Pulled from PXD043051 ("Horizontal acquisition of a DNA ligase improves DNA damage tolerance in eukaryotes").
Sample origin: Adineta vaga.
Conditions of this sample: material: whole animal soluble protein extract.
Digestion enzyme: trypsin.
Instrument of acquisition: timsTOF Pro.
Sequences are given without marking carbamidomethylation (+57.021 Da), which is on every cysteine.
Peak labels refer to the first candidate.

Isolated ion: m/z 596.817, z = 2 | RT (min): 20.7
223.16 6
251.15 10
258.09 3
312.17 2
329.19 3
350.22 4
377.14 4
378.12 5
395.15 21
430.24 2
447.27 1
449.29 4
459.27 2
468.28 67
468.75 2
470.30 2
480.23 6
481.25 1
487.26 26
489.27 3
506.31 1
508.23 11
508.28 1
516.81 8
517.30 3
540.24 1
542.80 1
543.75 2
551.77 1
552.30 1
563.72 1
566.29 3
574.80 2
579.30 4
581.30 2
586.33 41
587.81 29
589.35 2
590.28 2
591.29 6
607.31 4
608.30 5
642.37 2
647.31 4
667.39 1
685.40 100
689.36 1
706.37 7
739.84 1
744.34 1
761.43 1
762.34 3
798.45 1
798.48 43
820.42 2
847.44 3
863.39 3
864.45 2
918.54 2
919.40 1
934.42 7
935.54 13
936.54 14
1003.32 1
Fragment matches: 329.19 (y3), 430.24 (y4), 487.26 (y5), 586.33 (y6), 798.48 (y8), 935.54 (y9), 468.28 (y9^2), 516.81 (y10^2), 258.09 (b2), 395.15 (b3), 607.31 (b5), 706.37 (b6), 864.45 (b8), 481.25 (b9^2), 312.17 (y3-17), 459.27 (y9-18^2), 377.14 (b3-18), 587.81 (precursor-18^2), 350.22 (internal HVI), 447.27 (internal PHVI), 449.29 (internal HVIV), 936.54 (y9 iso1)
Match: CPHVIVGTPGR - 70%